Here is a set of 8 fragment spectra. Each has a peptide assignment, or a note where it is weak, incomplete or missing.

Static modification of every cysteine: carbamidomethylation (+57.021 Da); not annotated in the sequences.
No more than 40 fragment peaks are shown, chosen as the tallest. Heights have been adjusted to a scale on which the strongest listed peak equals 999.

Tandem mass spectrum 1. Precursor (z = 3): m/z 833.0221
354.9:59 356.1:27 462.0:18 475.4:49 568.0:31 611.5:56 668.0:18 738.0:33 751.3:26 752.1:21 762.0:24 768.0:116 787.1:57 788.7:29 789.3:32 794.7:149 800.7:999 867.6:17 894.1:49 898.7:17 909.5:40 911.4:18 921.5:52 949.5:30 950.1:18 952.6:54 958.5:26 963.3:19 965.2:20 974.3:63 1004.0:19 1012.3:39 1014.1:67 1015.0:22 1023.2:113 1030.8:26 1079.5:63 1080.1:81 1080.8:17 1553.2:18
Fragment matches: y5 (475.4), y9 (921.5), y11 2+ +GR (568.0), y12 2+ +S (611.5), y14 2+ +S[Phospho]I (751.3), y15 2+ +A (787.1), y17 2+ +DV (894.1), y18 2+ +E (958.5), y19 2+ +E (1023.2), y20 2+ +I (1079.5), y15-H3PO4 2+ (738.0), y18-H3PO4 2+ (909.5), y18-H2O 2+ (949.5), y19-H3PO4 2+ (974.3), y19-H2O 2+ (1014.1), y20-H3PO4 2+ (1030.8), p-H3PO4 3+ (800.7)
Interpretation: S[Phospho]ATIEEDVAS[Phospho]ISGRPFSDPGSSK
Confidence: 0.75
Could also be: SAT[Phospho]IEEDVAS[Phospho]ISGRPFSDPGSSK [0.15]
Localization is not certain.
Measured neutral mass: 2496.044 Da

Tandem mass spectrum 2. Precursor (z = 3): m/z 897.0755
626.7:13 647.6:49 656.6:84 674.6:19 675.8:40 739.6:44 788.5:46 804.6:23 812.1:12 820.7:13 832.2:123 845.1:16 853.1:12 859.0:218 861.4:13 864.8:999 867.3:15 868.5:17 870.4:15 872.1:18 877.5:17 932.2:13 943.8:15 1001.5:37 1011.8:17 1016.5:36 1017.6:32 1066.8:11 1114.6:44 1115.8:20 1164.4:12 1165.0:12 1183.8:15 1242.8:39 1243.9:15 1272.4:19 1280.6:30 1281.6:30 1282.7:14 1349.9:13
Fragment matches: y7 (804.6), y9 +PD (1016.5), y11 +PS[Phospho] (1280.6), b9 (1001.5), b10 +L (1114.6), b11 +K (1242.8), y13-H3PO4 2+ (739.6), b12-H3PO4 2+ (656.6), p-H3PO4 3+ (864.8), b10 13C (1115.8), b11 13C (1243.9), y11 13C (1281.6)
Interpretation: TRETLESALLKS[Phospho]PS[Phospho]PDNNNVSEK
Confidence: 0.80
Could also be: none of these [0.20]
Measured neutral mass: 2688.205 Da

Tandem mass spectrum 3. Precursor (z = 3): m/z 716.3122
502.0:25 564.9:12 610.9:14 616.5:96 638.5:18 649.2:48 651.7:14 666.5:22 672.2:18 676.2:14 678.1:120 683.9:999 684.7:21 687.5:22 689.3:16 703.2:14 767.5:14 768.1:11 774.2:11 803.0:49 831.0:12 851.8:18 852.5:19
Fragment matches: y9 2+ (502.0), y17 3+ (649.2), y15-H3PO4 2+ (803.0), y17-H3PO4 3+ (616.5), b13-H3PO4 2+ (666.5), p-H3PO4 3+ (683.9)
Interpretation: SDNKAEEFGS[Phospho]GVQEAEKNK
Confidence: 0.90
Could also be: n/a
Calculated mass: 2145.9216 Da; Mass error: -3.2 ppm; Measured neutral mass: 2145.915 Da

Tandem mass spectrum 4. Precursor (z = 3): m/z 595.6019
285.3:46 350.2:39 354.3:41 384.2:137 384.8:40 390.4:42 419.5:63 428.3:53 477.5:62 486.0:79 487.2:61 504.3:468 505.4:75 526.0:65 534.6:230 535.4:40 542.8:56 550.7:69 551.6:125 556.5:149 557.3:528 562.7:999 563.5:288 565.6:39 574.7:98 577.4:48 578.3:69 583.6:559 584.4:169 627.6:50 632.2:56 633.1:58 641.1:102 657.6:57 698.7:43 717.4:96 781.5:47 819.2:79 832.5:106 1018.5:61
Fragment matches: y3 +NTR (390.4), y4 +N (504.3), y6 +NV (717.4), y7 +D (832.5), y9 +GE (1018.5), b2 +RK (285.3), b6 2+ (384.2), b8 2+ +GE (477.5), b9 2+ +D (534.6), b11 2+ +NV (641.1), y4-NH3 (487.2), b3-H3PO4 (354.3), b8-H3PO4 2+ (428.3), b9-H3PO4 2+ (486.0), b10-H3PO4 2+ (542.8), p-H3PO4 3+ (562.7), y4 13C (505.4)
Interpretation: RKS[Phospho]LSDGEDNVNNTR
Confidence: 0.60
Could also be: RKSLS[Phospho]DGEDNVNNTR [0.35]
Localization is not certain.
Measured neutral mass: 1783.784 Da

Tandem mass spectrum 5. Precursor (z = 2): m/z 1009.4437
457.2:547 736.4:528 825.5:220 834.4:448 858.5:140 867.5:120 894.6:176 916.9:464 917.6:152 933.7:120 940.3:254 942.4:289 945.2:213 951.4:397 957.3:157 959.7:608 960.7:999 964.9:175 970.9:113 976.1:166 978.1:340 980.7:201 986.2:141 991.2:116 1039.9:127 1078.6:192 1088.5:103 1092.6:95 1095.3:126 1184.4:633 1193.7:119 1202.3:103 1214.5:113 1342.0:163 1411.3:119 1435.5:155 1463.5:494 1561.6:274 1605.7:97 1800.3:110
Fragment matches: y4 (457.2), y7 +PS[Phospho]I (834.4), y12 (1435.5), y14 +GI (1605.7), y16 2+ +EV (917.6), b8 (825.5), b9 +D (940.3), b11 +DE (1184.4), b14 +PS[Phospho]I (1561.6), y7-H3PO4 (736.4), y8-H2O (945.2), y10-H3PO4 (1095.3), p-H3PO4 2+ (960.7)
Interpretation: LAEVGIELDDEPS[Phospho]IPM[Oxidation]GH
Confidence: 0.90
Could also be: n/a
Calculated mass: 2016.8751 Da; Mass error: -1.1 ppm; Measured neutral mass: 2016.873 Da

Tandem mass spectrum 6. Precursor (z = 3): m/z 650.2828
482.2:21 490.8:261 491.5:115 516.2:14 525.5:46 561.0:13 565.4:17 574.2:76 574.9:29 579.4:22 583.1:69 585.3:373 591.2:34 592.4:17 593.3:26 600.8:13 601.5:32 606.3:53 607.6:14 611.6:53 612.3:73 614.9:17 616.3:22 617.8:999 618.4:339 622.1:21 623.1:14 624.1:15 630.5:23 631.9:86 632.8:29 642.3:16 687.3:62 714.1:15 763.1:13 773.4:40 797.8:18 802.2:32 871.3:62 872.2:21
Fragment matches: y9 2+ (490.8), y11 2+ +DS[Phospho] (631.9), b5 (687.3), b6 +D (802.2), b7-H3PO4 (871.3), p-H3PO4 3+ (617.8), b7-H3PO4 13C (872.2)
Interpretation: TRS[Phospho]FDDS[Phospho]PPAAAELRR
Confidence: 0.70
Could also be: T[Phospho]RSFDDS[Phospho]PPAAAELRR [0.20]
Localization is not certain.
Measured neutral mass: 1947.827 Da

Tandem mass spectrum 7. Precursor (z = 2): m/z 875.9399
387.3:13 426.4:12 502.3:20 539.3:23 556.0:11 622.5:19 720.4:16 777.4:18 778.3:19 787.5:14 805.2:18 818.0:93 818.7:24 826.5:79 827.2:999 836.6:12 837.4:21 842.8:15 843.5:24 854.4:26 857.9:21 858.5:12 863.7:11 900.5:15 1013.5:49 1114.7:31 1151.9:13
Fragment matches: y3 +IVR (387.3), y4 +D (502.3), y9 (1013.5), y10 +T (1114.7), b5-H3PO4 (539.3), b6-H2O (720.4), p-H3PO4 2+ (827.2)
Interpretation: RSIS[Phospho]ITPEIGDDIVR
Confidence: 0.50
Could also be: RS[Phospho]ISITPEIGDDIVR [0.40]; RSISIT[Phospho]PEIGDDIVR [0.05]
Localization is not certain.
Measured neutral mass: 1749.865 Da

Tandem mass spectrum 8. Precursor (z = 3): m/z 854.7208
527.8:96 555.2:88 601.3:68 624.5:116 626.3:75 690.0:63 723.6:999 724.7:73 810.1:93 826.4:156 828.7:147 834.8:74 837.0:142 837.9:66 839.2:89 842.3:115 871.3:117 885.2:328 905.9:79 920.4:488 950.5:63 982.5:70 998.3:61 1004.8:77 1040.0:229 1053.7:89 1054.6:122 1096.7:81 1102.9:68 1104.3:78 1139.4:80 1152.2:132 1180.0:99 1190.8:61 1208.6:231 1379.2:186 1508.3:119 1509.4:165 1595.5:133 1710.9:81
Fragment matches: y5 (555.2), y6 +A (626.3), y7 +P (723.6), y10 +SDE (1054.6), y10 2+ (527.8), y15 2+ (839.2), y20 2+ (1104.3), y21 2+ +A (1139.4), b9 (885.2), b10 +L (998.3), b13 +S[Phospho]DV (1379.2), b14 +E (1508.3), b15 +S (1595.5), b17 2+ +DE (920.4), b19 2+ +PA (1004.8), b22 2+ +PVV (1152.2), b23 2+ +L (1208.6), y9-NH3 (950.5), b17-H3PO4 2+ (871.3), b21-H3PO4 2+ (1053.7), y7 13C (724.7)
Interpretation: [Acetyl]-ANGADEDAVLS[Phospho]DVESDEPAPVVLK
Confidence: 0.90
Could also be: n/a
Calculated mass: 2561.1422 Da; Mass error: -0.6 ppm; Measured neutral mass: 2561.141 Da

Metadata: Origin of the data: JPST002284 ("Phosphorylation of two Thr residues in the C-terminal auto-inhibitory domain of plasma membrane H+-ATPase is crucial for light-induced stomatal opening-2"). The origin of the sample is Arabidopsis thaliana. Enzyme: trypsin. Acquisition was done on LTQ Orbitrap. Fragments were measured at unit resolution, so match them within 0.5 m/z.